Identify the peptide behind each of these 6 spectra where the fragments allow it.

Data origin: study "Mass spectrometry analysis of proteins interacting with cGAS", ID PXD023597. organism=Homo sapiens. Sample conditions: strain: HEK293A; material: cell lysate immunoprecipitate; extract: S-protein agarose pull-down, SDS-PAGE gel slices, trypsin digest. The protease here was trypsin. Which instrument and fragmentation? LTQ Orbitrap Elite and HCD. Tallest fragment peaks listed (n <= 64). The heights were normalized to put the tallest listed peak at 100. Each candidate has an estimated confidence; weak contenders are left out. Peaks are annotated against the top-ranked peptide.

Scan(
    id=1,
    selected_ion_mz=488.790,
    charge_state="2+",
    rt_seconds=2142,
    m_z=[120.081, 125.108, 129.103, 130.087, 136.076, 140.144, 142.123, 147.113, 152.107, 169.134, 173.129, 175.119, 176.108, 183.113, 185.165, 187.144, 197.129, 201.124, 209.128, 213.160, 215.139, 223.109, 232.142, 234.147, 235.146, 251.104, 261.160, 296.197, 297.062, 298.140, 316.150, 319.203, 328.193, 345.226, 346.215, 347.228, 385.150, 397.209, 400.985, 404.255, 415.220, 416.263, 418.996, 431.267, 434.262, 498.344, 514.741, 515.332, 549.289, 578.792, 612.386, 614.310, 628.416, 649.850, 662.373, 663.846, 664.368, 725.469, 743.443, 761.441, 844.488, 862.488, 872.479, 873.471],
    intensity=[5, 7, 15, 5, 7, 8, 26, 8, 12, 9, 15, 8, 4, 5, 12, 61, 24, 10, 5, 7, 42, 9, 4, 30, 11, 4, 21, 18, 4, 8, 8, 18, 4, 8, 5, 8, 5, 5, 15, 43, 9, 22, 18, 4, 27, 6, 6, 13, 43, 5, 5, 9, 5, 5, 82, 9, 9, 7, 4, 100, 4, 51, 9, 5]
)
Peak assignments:
  147.11 y1
  234.15 y2
  347.23 y3
  434.26 y4
  549.29 y5
  662.37 y6
  761.44 y7
  862.49 y8
  215.14 b2
  129.10 y1-H2O
  130.09 y1-NH3
  197.13 b2-H2O
  296.20 b3-H2O
  187.14 a2
  173.13 TV-CO internal
  183.11 TV-H2O internal
  185.17 VL-CO internal
  201.12 TV internal
  213.16 VL internal
  298.14 LDS-H2O internal
  316.15 LDS internal
  415.22 VLDS internal
Suggested sequence: LTVLDSLSK picked at isotope +1, probability 0.90

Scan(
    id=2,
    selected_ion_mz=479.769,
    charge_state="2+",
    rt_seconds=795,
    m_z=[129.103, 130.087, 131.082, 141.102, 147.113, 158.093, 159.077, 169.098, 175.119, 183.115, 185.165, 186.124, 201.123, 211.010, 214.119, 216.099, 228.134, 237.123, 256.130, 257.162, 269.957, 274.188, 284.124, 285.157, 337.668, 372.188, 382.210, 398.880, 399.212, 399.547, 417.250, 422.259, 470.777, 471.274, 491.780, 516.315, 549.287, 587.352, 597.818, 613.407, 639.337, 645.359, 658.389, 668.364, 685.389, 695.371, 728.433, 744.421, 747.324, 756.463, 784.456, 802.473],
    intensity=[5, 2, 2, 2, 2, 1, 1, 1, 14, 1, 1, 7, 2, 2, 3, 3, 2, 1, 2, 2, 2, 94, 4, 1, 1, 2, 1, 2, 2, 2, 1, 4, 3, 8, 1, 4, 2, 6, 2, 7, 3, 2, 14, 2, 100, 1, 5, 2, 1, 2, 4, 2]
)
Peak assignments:
  175.12 y1
  274.19 y2
  658.39 y6
  186.12 b2
  158.09 y1-NH3
  257.16 y2-NH3
  169.10 b2-NH3
  284.12 b3-NH3
  382.21 b4-H2O
Suggested sequence: KGDVDGLVR, probability 0.65 or anything else, probability 0.35

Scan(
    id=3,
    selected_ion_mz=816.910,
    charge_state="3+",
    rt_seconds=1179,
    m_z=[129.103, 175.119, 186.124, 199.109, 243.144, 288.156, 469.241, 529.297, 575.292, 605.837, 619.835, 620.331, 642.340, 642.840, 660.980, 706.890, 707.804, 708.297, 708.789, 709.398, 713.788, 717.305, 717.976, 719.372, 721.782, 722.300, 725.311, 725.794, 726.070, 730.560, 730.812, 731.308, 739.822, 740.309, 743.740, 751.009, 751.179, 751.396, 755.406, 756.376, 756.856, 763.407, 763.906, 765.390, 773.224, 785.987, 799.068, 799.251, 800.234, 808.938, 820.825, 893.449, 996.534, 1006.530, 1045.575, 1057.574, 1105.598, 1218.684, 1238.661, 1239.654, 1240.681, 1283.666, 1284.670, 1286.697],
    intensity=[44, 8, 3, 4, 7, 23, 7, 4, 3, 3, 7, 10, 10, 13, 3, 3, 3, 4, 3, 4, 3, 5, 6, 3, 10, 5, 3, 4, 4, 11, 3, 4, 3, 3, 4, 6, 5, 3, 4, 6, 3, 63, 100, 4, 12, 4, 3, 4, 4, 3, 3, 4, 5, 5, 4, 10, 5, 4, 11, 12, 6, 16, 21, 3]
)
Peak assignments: no assignments
Suggested sequence: no reliable match

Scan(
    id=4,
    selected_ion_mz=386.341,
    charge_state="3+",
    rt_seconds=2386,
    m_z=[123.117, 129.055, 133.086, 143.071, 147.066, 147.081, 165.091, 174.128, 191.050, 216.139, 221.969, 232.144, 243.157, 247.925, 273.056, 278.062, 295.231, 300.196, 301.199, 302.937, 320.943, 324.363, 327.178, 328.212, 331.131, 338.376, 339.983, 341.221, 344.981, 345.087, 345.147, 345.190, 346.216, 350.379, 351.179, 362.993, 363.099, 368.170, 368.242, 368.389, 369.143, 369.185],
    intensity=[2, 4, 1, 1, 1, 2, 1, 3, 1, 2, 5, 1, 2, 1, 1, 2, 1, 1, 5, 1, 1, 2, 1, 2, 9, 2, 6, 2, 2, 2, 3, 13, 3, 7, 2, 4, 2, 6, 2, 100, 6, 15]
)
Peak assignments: no assignments
Suggested sequence: not identified

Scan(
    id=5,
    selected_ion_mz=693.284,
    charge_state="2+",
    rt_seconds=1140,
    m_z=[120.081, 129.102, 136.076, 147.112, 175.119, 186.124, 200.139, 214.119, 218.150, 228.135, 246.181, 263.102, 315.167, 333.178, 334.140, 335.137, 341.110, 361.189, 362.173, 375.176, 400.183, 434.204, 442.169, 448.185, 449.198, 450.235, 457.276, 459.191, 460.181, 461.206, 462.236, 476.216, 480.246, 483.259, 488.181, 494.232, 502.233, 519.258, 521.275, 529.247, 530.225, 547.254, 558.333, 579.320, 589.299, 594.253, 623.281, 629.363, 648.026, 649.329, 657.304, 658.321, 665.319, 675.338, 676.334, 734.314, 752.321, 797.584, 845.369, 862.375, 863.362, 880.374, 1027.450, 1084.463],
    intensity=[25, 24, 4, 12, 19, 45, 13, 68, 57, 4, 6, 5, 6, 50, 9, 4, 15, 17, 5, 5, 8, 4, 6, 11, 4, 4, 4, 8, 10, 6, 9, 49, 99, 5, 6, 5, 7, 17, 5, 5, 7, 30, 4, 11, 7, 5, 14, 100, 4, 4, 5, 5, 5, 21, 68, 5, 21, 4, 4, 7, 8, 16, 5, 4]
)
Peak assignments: no assignments
Suggested sequence: unknown

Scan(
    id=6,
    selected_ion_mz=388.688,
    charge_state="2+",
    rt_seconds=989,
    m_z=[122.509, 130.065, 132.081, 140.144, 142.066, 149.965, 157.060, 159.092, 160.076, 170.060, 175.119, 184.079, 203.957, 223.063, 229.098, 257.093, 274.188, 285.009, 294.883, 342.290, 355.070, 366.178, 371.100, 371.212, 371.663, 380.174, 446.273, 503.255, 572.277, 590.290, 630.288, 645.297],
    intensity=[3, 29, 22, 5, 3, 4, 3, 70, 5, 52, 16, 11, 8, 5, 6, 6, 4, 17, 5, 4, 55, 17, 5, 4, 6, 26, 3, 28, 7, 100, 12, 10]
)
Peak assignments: no assignments
Suggested sequence: unknown